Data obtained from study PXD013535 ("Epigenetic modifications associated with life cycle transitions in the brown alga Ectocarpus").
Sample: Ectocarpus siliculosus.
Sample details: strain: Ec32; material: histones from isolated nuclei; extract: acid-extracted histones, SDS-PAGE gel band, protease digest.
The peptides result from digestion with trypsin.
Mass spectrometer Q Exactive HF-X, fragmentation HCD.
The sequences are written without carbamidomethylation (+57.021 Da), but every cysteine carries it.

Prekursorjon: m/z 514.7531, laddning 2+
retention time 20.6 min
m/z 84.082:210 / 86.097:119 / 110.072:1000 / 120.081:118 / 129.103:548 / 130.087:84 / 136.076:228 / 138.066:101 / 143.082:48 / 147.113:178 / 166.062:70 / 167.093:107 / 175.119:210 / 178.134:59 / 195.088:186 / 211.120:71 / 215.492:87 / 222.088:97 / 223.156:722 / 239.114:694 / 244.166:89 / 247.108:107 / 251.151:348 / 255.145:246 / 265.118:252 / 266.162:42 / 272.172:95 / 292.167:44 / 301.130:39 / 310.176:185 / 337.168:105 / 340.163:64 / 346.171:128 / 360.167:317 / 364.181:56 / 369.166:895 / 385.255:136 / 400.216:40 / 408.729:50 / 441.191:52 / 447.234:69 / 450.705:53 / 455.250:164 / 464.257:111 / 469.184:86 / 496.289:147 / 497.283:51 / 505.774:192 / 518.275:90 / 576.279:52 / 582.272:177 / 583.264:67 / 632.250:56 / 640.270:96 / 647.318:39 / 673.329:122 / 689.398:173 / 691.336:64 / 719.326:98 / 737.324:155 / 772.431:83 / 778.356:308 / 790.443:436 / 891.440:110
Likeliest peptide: HIMEAHYK 99%
Mods: none
Calculated monoisotopic mass: 1027.4909 Da
Share of listed intensity explained: 45%
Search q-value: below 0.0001
Precursor neutral mass: 1027.492 Da
Order not fixed by the main ion series: none
Annotation:
immonium K-NH3	84.08
immonium L/I	86.10
immonium H	110.07
y1-H2O	129.10
y1-NH3	130.09
immonium Y	136.08
y1	147.11
a2	223.16
b2	251.15
y2-H2O	292.17
y2	310.18
b6 2+	360.17
b3-H2O	364.18
y3	447.23
internal-MEAH	469.18
y4	518.28
b5	582.27
y5	647.32
a6	691.34
b6	719.33
y6	778.36
y7	891.44